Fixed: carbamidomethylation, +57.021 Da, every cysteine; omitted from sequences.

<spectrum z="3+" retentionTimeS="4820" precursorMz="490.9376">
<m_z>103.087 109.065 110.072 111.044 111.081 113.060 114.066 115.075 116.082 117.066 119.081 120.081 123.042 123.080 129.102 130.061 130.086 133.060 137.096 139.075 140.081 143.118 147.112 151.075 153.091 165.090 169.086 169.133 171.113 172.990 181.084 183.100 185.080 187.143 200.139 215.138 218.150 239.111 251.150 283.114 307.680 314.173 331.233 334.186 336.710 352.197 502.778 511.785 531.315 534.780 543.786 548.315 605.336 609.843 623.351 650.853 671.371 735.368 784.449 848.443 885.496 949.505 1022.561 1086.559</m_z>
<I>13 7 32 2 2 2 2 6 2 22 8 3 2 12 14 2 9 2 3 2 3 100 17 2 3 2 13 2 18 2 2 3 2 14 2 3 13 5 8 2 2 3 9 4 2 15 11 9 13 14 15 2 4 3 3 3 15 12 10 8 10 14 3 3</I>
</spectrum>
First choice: GLTLHTLGM[Oxidation]AELAK, 0.99
Mods: oxidation on M9; Formula: C64H111N17O20S; Theoretical neutral mass: 1469.7912 Da; Backbone bonds with an ion: 9 of 13; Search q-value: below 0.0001; Source protein: Uncharacterized protein (CHLRE_12g547150v5, A0A2K3D6H0); Protein positions: 236-249; Species: Chlamydomonas reinhardtii
Peak annotations: 110.07 imm. H, 129.10 y1-H2O, 130.09 y1-NH3, 143.12 a2, 147.11 y1, 171.11 b2, 187.14 internal LT-CO, 200.14 y2-H2O, 215.14 internal LT, 218.15 y2, 251.15 internal LH, 314.17 internal AEL, 331.23 y3, 334.19 internal TLH-H2O, 352.20 internal TLH, 511.79 y10-CH4SO^2, 531.32 y5, 534.78 y10-H2O^2, 543.79 y10^2, 605.34 b6-H2O, 623.35 b6, 650.85 y12^2, 671.37 y7-CH4SO, 735.37 y7, 848.44 y8, 949.51 y9, 1022.56 y10-CH4SO, 1086.56 y10

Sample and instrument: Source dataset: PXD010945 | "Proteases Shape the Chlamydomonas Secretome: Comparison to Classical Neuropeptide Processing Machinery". Sample: Chlamydomonas reinhardtii. Soluble secretome of mating Chlamydomonas reinhardtii gametes (plus and minus mixed) was analysed to find proteases and cleaved extracellular matrix proteins such as pherophorins. Proteins were fractionated by SDS-PAGE gel slices and identified by LC-MS/MS. Runs are replicate secretome preparations without a comparison between conditions. Sample conditions: material: soluble secretome of mating gametes; extract: SDS-PAGE gel slice, tryptic digest. The proteins were cleaved with trypsin. Spectra were acquired on Orbitrap Fusion.